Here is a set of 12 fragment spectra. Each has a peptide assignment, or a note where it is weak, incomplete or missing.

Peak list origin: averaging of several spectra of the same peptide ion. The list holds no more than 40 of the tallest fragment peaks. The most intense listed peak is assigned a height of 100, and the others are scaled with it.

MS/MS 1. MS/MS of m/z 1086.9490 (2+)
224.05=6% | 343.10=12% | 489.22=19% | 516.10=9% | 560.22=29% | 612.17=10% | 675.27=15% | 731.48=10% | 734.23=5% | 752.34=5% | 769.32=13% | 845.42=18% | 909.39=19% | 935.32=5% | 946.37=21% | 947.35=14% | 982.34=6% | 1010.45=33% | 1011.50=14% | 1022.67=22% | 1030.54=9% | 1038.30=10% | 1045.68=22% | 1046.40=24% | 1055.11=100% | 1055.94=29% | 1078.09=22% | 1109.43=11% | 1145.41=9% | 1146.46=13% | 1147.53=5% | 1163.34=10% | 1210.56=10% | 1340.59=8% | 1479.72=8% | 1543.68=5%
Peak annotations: y4 (489.22), y5 +A (560.22), y6 +D (675.27), y8 +SM[Oxidation] (909.39), y9 +T (1010.45), y10 +V (1109.43), y11 +T (1210.56), y14 +GM[Oxidation]E (1543.68), y20++ (1038.30), b4 (343.10), b12 (1163.34), b3-H2O (224.05), b7-H2O (612.17), b11-H2O (1046.40), b12-H2O (1145.41), a10 (935.32), precursor-H2O++ (1078.09), y9 iso1 (1011.50)
Sequences that fit:
#1 PSGTGDDGM[Oxidation]ETVTSM[Oxidation]DAINDK | very strong, 99%
Mods: oxidation on M9 and oxidation on M15 | Theoretical neutral mass: 2171.8835 Da

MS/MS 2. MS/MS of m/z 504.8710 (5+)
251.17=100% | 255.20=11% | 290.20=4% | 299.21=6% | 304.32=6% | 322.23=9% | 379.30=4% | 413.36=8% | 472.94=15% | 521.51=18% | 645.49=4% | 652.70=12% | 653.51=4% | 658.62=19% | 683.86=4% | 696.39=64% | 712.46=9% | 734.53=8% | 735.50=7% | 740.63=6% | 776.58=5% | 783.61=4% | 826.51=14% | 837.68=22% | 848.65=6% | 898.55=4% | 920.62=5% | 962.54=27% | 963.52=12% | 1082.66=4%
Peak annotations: y5 (696.39), y6++ +E (413.36), y7 +H (962.54), y10++ +QYI (683.86), y11++ +L (740.63), y13++ +HG (837.68), y16+++ +DLA (658.62), b2 +LH (251.17), b7 (776.58), b10++ +AHG (521.51), b15++ (848.65), y2-NH3 (255.20), y15-H2O++ (920.62), b6-H2O (645.49), y16-H2O+++ or y16-NH3+++ (652.70), y7 iso1 (963.52)
Sequences that fit:
#1 LHIALDLAHGLQYIHEHTWPR | strong, 90%
Mods: none | Theoretical neutral mass: 2519.3186 Da

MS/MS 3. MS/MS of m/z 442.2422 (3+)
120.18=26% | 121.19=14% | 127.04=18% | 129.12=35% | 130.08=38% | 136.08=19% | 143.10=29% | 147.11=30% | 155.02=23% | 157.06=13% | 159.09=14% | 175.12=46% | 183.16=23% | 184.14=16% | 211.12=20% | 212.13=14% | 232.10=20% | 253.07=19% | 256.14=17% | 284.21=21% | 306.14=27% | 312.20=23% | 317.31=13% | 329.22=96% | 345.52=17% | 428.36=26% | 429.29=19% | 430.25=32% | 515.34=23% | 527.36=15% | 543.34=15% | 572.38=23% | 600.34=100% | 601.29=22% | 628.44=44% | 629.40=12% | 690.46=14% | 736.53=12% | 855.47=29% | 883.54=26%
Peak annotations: y1 +R (175.12), y2 +G (232.10), y3 +P (329.22), y5 +WI (628.44), y10++ (527.36), b4 (430.25), b5 +L (543.34), b6 +G (600.34), b8 +PW (883.54), y3-NH3 (312.20), a1 (129.12), a5 (515.34), Imm-W (159.09), b6 iso1 (601.29), y5 iso1 (629.40)
Sequences that fit:
#1 RDASLGPWIPGR | very strong, 99%
Mods: none | Theoretical neutral mass: 1323.7048 Da

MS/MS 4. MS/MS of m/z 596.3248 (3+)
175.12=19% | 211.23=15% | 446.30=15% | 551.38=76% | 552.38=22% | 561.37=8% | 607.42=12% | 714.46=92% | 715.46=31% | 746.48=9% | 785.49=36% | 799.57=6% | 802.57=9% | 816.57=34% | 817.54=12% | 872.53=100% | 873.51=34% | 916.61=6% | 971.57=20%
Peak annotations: y1 +R (175.12), y5 (551.38), y6 +Y (714.46), y7 +A (785.49), y8 +S (872.53), y9 +V (971.57), b7 (816.57), y4-H2O (446.30), b2-NH3 (211.23), b7-NH3 (799.57), y5 iso1 (552.38), y6 iso1 (715.46), b7 iso1 (817.54), y8 iso1 (873.51)
Sequences that fit:
#1 LNHQLPLVSAYSAFAR | strong, 90%
Mods: none | Theoretical neutral mass: 1785.9526 Da

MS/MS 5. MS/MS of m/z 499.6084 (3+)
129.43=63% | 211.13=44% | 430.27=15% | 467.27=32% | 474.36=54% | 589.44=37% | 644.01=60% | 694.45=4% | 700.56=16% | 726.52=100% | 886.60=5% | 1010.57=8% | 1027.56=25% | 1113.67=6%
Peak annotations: y4 (474.36), y5 +D (589.44), y6 +H (726.52), y11++ (644.01), y12++ +L (700.56), y12+++ (467.27), b2 +PL (211.13)
Sequences that fit:
#1 PLSSSWLHDTILK | strong, 90%
Mods: none | Theoretical neutral mass: 1495.8035 Da

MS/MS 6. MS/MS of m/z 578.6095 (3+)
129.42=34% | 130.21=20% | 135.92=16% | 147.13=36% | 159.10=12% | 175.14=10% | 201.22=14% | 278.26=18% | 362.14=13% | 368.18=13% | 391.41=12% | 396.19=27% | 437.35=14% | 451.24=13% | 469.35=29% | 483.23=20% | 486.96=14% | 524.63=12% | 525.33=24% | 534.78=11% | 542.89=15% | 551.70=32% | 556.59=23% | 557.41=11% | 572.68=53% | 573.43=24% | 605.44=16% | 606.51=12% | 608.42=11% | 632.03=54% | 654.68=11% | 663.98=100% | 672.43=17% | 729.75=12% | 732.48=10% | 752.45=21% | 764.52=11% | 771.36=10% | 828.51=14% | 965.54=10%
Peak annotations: y1 +K (147.13), y2 +M (278.26), y3 +I (391.41), y5 +VD (605.44), y6 +F (752.45), y12++ (729.75), b3-NH3 (396.19), b4-NH3 (525.33), b6-NH3 (771.36), b11++ or b5-NH3 (672.43), precursor-H2O+++ (572.68)
Sequences that fit:
#1 QFHEM[Oxidation]VGHFVDIMK | strong, 90%
Mods: oxidation on M5 | Theoretical neutral mass: 1732.8065 Da

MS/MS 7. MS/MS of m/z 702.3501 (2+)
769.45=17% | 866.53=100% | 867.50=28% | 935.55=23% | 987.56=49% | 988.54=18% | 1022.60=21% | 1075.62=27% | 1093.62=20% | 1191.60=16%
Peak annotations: y7 (769.45), y8 +P (866.53), y11 +ASS[Phospho] (1191.60), y9-H3PO4 (935.55), y10-H3PO4 (1022.60), y11-H3PO4 (1093.62), y8 iso1 (867.50)
Sequences that fit:
#1 LVASS[Phospho]PASDHVLK | strong, 85%
#2 LVAS[Phospho]SPASDHVLK | very weak, 5%
The peaks do not settle the modification site.
Mods: phosphorylation on S5 | Theoretical neutral mass: 1402.6857 Da

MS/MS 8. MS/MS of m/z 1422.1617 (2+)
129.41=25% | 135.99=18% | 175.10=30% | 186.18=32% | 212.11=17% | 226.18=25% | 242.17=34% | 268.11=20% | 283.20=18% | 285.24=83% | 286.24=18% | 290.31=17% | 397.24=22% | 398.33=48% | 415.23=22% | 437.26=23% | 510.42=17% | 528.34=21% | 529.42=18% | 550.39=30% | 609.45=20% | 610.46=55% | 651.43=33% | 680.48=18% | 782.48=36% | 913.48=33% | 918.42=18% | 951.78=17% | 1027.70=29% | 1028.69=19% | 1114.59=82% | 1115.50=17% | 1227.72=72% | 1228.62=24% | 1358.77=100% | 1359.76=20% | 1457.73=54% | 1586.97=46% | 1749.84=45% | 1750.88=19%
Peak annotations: y1 +R (175.10), y2 +D (290.31), y3 +F (437.26), y4 +L (550.39), y5 +T (651.43), y6 +M (782.48), y7 +M (913.48), y8 +N (1027.70), y9 +S (1114.59), y10 +L (1227.72), y11 +M (1358.77), y12 +V (1457.73), y13 +E (1586.97), y14 +Y (1749.84), b2 +NA (186.18), b3 +V (285.24), b4 +L (398.33), b3-NH3 (268.11), b7-NH3 (680.48), Imm-Y (135.99), y8 iso1 (1028.69), y9 iso1 (1115.50), y10 iso1 (1228.62), y11 iso1 (1359.76), y14 iso1 (1750.88)
Sequences that fit:
#1 NAVLQNGDPNAYEVMLSNMMTLFDR | very strong, 99%
Mods: none | Theoretical neutral mass: 2842.3088 Da

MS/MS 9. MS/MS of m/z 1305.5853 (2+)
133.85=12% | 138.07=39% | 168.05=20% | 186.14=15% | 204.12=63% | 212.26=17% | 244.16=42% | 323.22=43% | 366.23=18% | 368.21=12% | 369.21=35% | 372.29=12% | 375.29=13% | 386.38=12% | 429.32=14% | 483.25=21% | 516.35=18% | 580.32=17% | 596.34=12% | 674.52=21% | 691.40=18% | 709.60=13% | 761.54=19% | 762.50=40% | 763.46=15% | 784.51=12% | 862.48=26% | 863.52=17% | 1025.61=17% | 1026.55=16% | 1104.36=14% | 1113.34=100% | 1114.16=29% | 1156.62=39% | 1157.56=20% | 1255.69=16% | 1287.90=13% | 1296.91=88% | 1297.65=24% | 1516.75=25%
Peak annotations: y2 +PK (244.16), y3 +Q (372.29), y4 +G (429.32), y5 +S (516.35), y7 +GT (674.52), y8 +S (761.54), y9 +T (862.48), y10 +Y (1025.61), y11 +M (1156.62), y12 +V (1255.69), y14 +C[Carbamidomethyl]T (1516.75), y21++ (1113.34), b3 +QPC[Carbamidomethyl] (386.38), b4 +P (483.25), b5 +P (580.32), b3-H2O (368.21), b3-NH3 (369.21), b6-NH3 (691.40), b7-NH3 (762.50), precursor-H2O++ (1296.91), b7-NH3 iso1 (763.46), y9 iso1 (863.52), y11 iso1 (1157.56)
Sequences that fit:
#1 QPC[Carbamidomethyl]PPQASDIC[Carbamidomethyl]TVMYTSGTSGQPK | very strong, 99%
Mods: carbamidomethylation on C3 and carbamidomethylation on C11 | Theoretical neutral mass: 2609.1560 Da

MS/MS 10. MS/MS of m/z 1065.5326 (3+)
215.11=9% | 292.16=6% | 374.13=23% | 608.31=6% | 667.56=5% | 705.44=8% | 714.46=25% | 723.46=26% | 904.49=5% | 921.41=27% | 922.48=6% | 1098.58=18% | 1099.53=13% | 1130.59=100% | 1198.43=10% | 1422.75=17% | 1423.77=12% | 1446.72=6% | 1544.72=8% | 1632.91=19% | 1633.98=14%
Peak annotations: y9 (1130.59), y11 +YE (1422.75), y13 +PI (1632.91), b2 +QY (292.16), b10++ (608.31), b3-NH3 (374.13), b10-NH3 (1198.43), b12-NH3 (1446.72), b12-H2O++ (723.46), b13-H2O (1544.72), y11 iso1 (1423.77), y13 iso1 (1633.98)
Sequences that fit:
#1 QYVDEDHTLNFTVPIYEPLPPQYFIR | weak, 60%
#2 something unlisted | weak, 40%

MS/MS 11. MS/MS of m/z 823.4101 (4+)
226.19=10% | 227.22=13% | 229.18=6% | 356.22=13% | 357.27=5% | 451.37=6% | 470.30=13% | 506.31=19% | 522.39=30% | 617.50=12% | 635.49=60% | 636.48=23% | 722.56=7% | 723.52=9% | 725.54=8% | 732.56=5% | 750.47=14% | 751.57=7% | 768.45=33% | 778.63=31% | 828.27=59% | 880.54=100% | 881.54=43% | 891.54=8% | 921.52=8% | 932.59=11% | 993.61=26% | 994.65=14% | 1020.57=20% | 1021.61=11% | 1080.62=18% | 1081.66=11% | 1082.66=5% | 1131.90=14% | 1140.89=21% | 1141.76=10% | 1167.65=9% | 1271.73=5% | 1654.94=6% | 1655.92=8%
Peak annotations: y4 (506.31), y7 +INF (880.54), y8 +I (993.61), y9 +S (1080.62), y10 +S (1167.65), y19++ (1131.90), b5 (522.39), b6 +L (635.49), b7 +P (732.56), b9 +AE (932.59), b14++ (778.63), b15 +V (1654.94), b15++ (828.27), y2-NH3 (229.18), y6-NH3 (750.47), b6-H2O (617.50), b21-H2O++ (1140.89), b6 iso1 (636.48), y6-NH3 iso1 (751.57), y7 iso1 (881.54), y8 iso1 (994.65), y9 iso1 (1081.66), b15 iso1 (1655.92)
Sequences that fit:
#1 LAHSLLPAEPEHLM[Oxidation]VPEENSSIINFEMAR | strong, 90%
Mods: oxidation on M14 | Theoretical neutral mass: 3289.6111 Da

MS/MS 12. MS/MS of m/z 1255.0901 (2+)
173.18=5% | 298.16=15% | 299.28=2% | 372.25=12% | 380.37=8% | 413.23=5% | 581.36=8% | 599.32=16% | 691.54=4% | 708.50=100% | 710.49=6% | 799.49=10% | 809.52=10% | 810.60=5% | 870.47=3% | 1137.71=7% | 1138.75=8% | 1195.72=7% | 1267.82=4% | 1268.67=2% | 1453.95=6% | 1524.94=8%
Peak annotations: y4 (372.25), y8 (708.50), y9 +T (809.52), y12 +ESL (1138.75), y13 +E (1267.82), y15 +DA (1453.95), y16 +A (1524.94), b3 +PAE (298.16), b6 +ADD (599.32), b8 +TV (799.49), y8-NH3 (691.54), b6-H2O (581.36), y9 iso1 (810.60), y13 iso1 (1268.67)
Sequences that fit:
#1 PAEADDTVWADAEESLTPPAAAPGK | strong, 90%
Mods: none | Theoretical neutral mass: 2508.1656 Da

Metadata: The analysed material came from Zea mays. Fragmentation by HCD. Fragment masses are of low resolution, good to about 0.5 m/z.